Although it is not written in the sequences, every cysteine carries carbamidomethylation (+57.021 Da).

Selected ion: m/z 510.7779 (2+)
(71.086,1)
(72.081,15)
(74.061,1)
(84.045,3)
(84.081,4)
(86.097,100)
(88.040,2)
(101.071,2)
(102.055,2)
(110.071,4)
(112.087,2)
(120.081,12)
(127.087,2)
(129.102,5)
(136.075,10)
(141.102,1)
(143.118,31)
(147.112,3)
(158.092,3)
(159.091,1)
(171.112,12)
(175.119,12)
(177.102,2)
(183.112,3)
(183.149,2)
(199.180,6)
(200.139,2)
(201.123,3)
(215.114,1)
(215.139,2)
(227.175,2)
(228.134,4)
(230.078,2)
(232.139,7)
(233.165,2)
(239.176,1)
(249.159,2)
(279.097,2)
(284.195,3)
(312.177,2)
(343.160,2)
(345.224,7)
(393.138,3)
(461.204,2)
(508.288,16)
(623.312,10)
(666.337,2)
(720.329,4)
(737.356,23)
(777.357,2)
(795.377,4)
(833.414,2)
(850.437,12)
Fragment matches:
| m/z | ion |
|---|---|
| 175.12 | y1 +R |
| 232.14 | y2 +G |
| 345.22 | y3 +L |
| 508.29 | y4 +Y |
| 623.31 | y5 +D |
| 737.36 | y6 +N |
| 850.44 | y7 +L |
| 171.11 | b2 +GL |
| 284.20 | b3 +L |
| 158.09 | y1-NH3 |
| 215.11 | y2-NH3 |
| 720.33 | y6-NH3 |
| 833.41 | y7-NH3 |
| 143.12 | a2 |
| 199.18 | LL-CO internal |
| 200.14 | LN-CO internal |
| 227.18 | LL internal |
| 228.13 | LN internal |
| 230.08 | ND internal |
| 279.10 | DY internal |
| 343.16 | LND internal |
| 393.14 | NDY internal |
| 86.10 | imm L/I |
| 88.04 | imm D |
| 112.09 | imm R-NH3 |
| 136.08 | imm Y |
Call: GLLNDYLGR
ID confidence: very high
Elemental formula: C45H73N13O14; Calculated monoisotopic mass: 1019.5400 Da; Precursor mass error: +1.2 ppm; Matched intensity: 76%; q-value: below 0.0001; From protein: Nicastrin (PHATRDRAFT_43532, B7FSJ4); Residues: 630-638; Protein's organism: Phaeodactylum tricornutum; Order not fixed by the main ion series: G1-L2

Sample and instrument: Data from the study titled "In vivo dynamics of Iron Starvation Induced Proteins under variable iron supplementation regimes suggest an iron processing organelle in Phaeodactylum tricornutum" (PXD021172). The sample derives from Phaeodactylum tricornutum. Sample conditions: material: cells. Proteins were subjected to digestion with trypsin. The experiment used Q Exactive Plus as its mass spectrometer.